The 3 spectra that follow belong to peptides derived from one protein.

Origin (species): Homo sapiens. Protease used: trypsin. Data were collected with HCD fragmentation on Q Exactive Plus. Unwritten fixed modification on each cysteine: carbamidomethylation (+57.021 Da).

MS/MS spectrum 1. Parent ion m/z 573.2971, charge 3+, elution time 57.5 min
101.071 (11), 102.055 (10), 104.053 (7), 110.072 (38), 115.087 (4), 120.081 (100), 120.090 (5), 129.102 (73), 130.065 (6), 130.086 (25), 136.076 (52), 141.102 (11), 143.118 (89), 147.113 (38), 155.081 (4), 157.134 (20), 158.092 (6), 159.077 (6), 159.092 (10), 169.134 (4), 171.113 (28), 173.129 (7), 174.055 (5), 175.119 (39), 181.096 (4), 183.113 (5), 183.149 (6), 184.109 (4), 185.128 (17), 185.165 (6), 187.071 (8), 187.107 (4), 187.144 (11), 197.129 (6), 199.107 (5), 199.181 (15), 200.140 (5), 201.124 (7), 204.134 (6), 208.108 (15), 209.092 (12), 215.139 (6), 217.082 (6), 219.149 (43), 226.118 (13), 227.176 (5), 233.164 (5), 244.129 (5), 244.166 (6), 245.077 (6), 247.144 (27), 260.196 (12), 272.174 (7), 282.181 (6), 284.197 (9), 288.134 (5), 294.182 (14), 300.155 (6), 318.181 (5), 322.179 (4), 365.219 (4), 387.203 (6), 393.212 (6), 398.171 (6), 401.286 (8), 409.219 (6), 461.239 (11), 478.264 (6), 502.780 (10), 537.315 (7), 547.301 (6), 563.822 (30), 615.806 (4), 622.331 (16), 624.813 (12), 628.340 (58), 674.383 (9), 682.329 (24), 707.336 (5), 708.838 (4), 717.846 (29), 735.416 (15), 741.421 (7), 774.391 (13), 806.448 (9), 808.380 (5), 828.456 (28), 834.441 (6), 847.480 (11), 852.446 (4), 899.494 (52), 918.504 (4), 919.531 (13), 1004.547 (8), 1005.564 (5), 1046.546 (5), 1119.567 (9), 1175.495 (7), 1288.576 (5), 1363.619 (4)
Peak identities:
  147.113 y1 +K
  260.196 y2 +L
  478.264 y3 +W(diox)
  674.383 y5 +PV
  1004.547 y8 +SSR
  502.780 y8 2+
  1119.567 y9 +D
  624.813 y10 2+ +E
  682.329 y11 2+ +D
  717.846 y12 2+ +A
  774.391 y13 2+ +L
  171.113 b2 +GI
  284.197 b3 +L
  129.102 y1-H2O
  130.086 y1-NH3
  461.239 y3-NH3
  615.806 y10-H2O 2+
  708.838 y12-H2O 2+
  143.118 a2
  300.155 LAD internal
  102.055 E immonium
  159.092 W immonium
Ranking:
  GILADEDSSRPVW(diox)LK (prob. 0.90)

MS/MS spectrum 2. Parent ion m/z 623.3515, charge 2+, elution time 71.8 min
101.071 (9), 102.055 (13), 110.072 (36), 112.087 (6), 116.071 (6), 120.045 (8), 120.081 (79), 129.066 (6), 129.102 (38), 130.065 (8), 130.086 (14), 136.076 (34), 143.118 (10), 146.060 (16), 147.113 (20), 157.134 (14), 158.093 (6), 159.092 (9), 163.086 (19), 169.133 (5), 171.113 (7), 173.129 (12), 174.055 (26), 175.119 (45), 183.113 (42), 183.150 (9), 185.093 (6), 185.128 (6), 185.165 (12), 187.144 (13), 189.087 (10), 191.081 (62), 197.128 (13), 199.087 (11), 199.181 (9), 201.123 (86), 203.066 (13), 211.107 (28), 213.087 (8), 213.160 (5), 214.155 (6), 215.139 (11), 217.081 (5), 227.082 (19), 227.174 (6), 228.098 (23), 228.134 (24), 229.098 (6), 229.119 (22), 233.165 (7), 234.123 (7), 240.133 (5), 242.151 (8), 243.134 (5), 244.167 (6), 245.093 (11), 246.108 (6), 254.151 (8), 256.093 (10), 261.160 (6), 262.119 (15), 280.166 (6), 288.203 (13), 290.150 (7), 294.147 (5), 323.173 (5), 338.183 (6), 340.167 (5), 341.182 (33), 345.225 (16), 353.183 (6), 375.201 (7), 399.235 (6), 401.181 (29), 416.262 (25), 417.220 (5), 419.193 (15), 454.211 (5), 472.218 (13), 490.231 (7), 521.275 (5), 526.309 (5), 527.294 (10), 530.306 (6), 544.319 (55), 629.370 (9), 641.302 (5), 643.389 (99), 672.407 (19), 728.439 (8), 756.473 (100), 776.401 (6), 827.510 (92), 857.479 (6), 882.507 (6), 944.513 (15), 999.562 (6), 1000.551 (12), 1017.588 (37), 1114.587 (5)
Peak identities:
  175.119 y1 +R
  288.203 y2 +I
  345.225 y3 +G
  416.262 y4 +A
  544.319 y5 +Q
  643.389 y6 +V
  756.473 y7 +L
  827.510 y8 +A
  1017.588 y9 +W(kyn)
  229.119 b2 +EV
  419.193 b3 +W(kyn)
  490.231 b4 +A
  158.093 y1-NH3
  399.235 y4-NH3
  527.294 y5-NH3
  1000.551 y9-NH3
  211.107 b2-H2O
  401.181 b3-H2O
  472.218 b4-H2O
  102.055 a1
  201.123 a2
  129.066 AG internal
  143.118 GI-CO internal
  157.134 AL-CO internal
  171.113 GI internal
  185.128 AL internal
  185.165 LV-CO internal
  213.160 LV internal
  228.134 VQ internal
  234.123 W(kyn)A-CO internal
  242.151 AGI internal
  262.119 W(kyn)A internal
  290.150 VW(kyn) internal
  375.201 W(kyn)AL internal
  101.071 Q immonium
  112.087 R-NH3 immonium
  159.092 W immonium
Ranking:
  EVW(kyn)ALVQAGIR (prob. 0.90)

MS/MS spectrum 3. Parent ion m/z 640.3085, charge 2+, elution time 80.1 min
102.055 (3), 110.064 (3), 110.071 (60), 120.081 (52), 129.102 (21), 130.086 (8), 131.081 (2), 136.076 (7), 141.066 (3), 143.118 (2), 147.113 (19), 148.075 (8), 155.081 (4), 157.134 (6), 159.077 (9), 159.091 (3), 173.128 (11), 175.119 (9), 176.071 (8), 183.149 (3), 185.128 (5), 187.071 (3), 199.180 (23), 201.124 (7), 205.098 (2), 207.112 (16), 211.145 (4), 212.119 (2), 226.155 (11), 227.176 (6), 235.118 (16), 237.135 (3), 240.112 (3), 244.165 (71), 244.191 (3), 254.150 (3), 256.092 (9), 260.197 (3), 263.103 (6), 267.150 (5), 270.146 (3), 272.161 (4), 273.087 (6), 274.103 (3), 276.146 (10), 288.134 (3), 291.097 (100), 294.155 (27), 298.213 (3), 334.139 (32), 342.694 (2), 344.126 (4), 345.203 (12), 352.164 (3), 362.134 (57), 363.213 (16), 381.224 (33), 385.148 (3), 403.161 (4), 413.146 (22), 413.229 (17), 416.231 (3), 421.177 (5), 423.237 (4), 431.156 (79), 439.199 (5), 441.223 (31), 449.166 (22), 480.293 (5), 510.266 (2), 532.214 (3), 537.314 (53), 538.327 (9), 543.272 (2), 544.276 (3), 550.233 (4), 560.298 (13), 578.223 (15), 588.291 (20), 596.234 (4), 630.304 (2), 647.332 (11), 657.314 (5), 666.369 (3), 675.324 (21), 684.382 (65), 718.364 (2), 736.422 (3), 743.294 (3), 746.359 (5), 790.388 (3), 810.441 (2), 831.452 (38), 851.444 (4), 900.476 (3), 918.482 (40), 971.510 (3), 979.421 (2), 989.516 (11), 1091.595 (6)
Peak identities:
  147.113 y1 +K
  244.165 y2 +P
  381.224 y3 +H
  480.293 y4 +V
  537.314 y5 +G
  684.382 y6 +F
  342.694 y6 2+
  831.452 y7 +F
  416.231 y7 2+
  918.482 y8 +S
  989.516 y9 +A
  176.071 b1 +(fo)-F
  291.097 b2 +D
  362.134 b3 +A
  449.166 b4 +S
  596.234 b5 +F
  129.102 y1-H2O
  130.086 y1-NH3
  226.155 y2-H2O
  363.213 y3-H2O
  900.476 y8-H2O
  971.510 y9-H2O
  273.087 b2-H2O
  344.126 b3-H2O
  431.156 b4-H2O
  578.223 b5-H2O
  148.075 a1
  263.103 a2
  334.139 a3
  131.081 AS-CO internal
  141.066 AS-H2O internal
  159.077 AS internal
  187.071 DA internal
  205.098 FG internal
  235.118 HP internal
  237.135 VH internal
  256.092 DAS-H2O internal
  274.103 DAS internal
  294.155 GVH internal
  352.164 FFG internal
  439.199 SFFG internal
  441.223 FGVH internal
  110.071 H immonium
  120.081 F immonium
Ranking:
  (fo)-FDASFFGVHPK (prob. 0.90)

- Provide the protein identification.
  Fatty acid synthase (FASN, P49327).